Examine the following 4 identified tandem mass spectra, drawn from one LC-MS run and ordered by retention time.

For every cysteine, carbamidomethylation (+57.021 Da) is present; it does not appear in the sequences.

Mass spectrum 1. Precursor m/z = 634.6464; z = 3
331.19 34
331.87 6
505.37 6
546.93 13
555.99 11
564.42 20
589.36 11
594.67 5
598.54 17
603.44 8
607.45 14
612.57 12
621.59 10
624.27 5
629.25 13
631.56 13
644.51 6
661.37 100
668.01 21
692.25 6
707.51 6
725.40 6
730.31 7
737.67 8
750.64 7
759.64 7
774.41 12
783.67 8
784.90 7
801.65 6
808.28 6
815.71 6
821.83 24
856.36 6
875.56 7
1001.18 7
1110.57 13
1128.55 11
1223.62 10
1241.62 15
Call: EKKPGEQDDTIPPEYR - 90%
Precursor error: +0.4 ppm; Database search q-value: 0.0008; Neutral mass: 1900.917 Da; Order not shown by the fragments: E1-D9, P13-R16
Fragment assignments: 661.37 is y5, 331.19 is y5^2, 564.42 is y4, 1241.62 is b11, 1110.57 is b10-18, 774.41 is y6, 612.57 is b11-18^2, 1128.55 is b10, 555.99 is b10-18^2, 621.59 is b11^2, 1223.62 is b11-18, 875.56 is y7, 505.37 is b9-18^2

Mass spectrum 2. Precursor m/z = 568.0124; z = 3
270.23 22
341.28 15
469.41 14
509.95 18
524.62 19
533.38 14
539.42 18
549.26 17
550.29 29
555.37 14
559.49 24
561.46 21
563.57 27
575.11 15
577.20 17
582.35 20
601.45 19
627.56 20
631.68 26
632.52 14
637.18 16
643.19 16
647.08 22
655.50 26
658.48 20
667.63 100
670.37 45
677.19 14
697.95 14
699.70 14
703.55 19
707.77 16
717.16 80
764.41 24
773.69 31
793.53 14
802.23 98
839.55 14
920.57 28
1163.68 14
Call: VGLVAVDKGVYVLNKK - 99%
Precursor error: -2.1 ppm; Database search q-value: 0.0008; Neutral mass: 1701.015 Da; Order not shown by the fragments: A5-V6, D7-K8, V12-K16
Fragment assignments: 667.63 is y12^2, 802.23 is y15^2, 717.16 is y13^2, 773.69 is y14^2, 920.57 is y8, 764.41 is y6, 270.23 is b3, 582.35 is y10^2, 658.48 is y12-18^2, 601.45 is y5, 539.42 is b6, 341.28 is a4, 839.55 is b9, 1163.68 is y10

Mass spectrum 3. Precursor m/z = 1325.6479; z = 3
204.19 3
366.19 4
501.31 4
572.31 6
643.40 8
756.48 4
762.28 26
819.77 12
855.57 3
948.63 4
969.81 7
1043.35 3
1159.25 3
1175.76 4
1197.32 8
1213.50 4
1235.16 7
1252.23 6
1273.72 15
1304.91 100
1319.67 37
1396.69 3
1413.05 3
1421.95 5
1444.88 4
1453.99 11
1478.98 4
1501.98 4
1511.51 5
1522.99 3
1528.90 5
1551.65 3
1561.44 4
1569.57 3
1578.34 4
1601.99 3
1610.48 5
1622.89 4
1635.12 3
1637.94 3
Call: [+42.0106]-DDDIAALVVDNGSGM[+15.9949]CKAGFAGDDAPRAVFPSIVGRPR - 90%
Precursor error: +4.2 ppm; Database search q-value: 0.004; Neutral mass: 3973.922 Da; Order not shown by the fragments: D2-I4, G12-A18, G19-D23, A25-R38
Fragment assignments: 1319.67 is p-18^3, 762.28 is y14^2 or y22^3, 1273.72 is y37^3, 819.77 is y15^2, 1453.99 is y28^2, 643.40 is b6, 969.81 is y28^3, 572.31 is b5, 1511.51 is y29^2, 1610.48 is y31^2, 756.48 is b7, 501.31 is b4, 1444.88 is y28-18^2, 1396.69 is y27^2, 1522.99 is y14, 1159.25 is y34^3, 1637.94 is y15, 855.57 is b8, 1043.35 is y20^2

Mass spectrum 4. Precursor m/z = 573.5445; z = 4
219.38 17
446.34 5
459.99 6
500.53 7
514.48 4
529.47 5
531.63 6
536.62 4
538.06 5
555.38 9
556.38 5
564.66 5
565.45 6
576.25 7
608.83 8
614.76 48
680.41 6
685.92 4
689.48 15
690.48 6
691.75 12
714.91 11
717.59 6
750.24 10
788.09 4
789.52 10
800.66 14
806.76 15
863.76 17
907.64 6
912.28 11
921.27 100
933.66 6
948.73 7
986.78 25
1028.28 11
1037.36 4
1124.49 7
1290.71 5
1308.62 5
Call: LKYKAISEELDHALNDMTSI - 99%
Precursor error: -1.1 ppm; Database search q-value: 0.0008; Neutral mass: 2290.149 Da; Order not shown by the fragments: L1-I6, S7-E8, E9-D11, H12-A13, S19-I20
Fragment assignments: 921.27 is b16^2, 614.76 is b16^3, 986.78 is b17^2, 219.38 is y2, 863.76 is b15^2, 806.76 is b14^2, 689.48 is a6, 691.75 is b18^3, 912.28 is b16-18^2, 1028.28 is b18-18^2, 750.24 is b13^2, 500.53 is b13^3, 680.41 is y6, 717.59 is b6, 933.66 is b8, 1290.71 is b11, 1037.36 is b18^2, 788.09 is y14^2

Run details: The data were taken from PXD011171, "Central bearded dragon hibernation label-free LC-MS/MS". organism=Pogona vitticeps. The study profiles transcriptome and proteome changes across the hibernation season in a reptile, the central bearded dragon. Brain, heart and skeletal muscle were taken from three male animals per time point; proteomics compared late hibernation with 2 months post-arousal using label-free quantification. The enzyme used for digestion was trypsin. These spectra were measured on Orbitrap Fusion Lumos. The fragment scans are low resolution (about ±0.5 m/z).